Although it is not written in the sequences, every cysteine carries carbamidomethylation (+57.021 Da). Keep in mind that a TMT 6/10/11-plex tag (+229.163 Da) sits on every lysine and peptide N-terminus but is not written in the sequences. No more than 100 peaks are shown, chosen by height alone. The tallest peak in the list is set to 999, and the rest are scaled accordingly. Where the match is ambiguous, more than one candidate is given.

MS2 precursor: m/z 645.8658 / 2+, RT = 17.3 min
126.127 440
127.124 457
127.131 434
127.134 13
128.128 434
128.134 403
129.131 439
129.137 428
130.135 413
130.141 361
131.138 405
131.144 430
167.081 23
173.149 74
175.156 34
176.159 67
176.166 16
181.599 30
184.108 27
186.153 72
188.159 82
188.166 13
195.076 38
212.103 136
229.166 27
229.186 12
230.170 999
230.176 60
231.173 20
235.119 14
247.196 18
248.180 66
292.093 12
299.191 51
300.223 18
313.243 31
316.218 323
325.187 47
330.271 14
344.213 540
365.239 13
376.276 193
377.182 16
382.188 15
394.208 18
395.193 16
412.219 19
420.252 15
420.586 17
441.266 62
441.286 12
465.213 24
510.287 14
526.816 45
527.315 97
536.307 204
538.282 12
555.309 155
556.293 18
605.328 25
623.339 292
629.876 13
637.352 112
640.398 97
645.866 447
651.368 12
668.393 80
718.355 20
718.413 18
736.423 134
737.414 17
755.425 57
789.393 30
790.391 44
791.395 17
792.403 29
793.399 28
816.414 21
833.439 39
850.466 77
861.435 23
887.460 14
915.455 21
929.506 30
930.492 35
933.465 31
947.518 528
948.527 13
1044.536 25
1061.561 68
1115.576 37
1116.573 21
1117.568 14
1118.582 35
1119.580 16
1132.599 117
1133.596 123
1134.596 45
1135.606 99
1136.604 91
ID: NPNLSCK - 0.99
Calculated mass: 1289.7168 Da | Mass error: +0.2 ppm | Share of listed intensity explained: 83% | Backbone bonds with an ion: 6 of 6 | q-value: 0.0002 | Precursor neutral mass: 1289.717 Da | Order not fixed by the main ion series: none
Fragment assignments: 126.13 reporter, 127.12 reporter, 127.13 reporter, 127.13 reporter, 128.13 reporter, 128.13 reporter, 129.13 reporter, 129.14 reporter, 130.14 reporter, 130.14 reporter, 131.14 reporter, 131.14 reporter, 184.11 PN-28 internal, 212.10 PN internal, 230.17 tag ion, 231.17 tag ion 13C, 316.22 a1, 325.19 PNL internal, 344.21 b1, 376.28 y1, 412.22 PNLS internal, 441.27 b2, 527.32 a3, 536.31 y2, 538.28 b3-17, 555.31 b3, 605.33 y3-18, 623.34 y3, 637.35 parent-17^2, 640.40 a4, 645.87 parent^2, 651.37 b4-17, 668.39 b4, 718.41 y4-18, 736.42 y4, 737.41 b5-18, 755.43 b5, 833.44 y5-17, 850.47 y5, 887.46 a6, 915.46 b6, 929.51 y6-18, 930.49 y6-17, 947.52 y6, 948.53 y6 13C

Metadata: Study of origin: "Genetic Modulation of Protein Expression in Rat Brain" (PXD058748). Source species: Rattus norvegicus. Conditions of this sample: material: whole brain. Proteins were proteolysed with trypsin. Instrument used: Orbitrap Fusion. Fragmentation used: HCD.